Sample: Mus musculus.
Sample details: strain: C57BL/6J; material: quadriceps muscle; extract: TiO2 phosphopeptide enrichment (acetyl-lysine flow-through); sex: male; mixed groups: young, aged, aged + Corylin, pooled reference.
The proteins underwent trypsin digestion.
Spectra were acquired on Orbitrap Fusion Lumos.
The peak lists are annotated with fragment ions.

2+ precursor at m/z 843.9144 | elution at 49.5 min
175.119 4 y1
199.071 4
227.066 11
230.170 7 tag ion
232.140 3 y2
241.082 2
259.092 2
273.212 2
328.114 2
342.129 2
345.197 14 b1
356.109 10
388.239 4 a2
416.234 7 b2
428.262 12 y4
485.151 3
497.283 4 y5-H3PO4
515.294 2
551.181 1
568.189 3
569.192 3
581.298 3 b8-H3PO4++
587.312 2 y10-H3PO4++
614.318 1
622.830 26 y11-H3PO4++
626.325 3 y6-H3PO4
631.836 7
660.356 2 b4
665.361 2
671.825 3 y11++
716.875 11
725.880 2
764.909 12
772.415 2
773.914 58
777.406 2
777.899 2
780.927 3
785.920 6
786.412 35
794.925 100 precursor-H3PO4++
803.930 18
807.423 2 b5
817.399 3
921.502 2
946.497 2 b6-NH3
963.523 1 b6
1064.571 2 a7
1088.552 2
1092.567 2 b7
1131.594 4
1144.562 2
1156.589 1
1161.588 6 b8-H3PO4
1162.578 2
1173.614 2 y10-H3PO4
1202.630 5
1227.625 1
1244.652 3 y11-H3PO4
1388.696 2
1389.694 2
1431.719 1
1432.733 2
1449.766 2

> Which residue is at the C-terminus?
R (arginine).

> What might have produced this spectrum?
(tmt)-DAPFFRES(ph)PVGR
Conf.: 0.99

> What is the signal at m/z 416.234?
Assignment for m/z 416.234: b2, i.e. the first 2 residues (DA), charge 1+.

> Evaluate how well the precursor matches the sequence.
The calculated m/z is 843.9138, so the error is +0.8 ppm.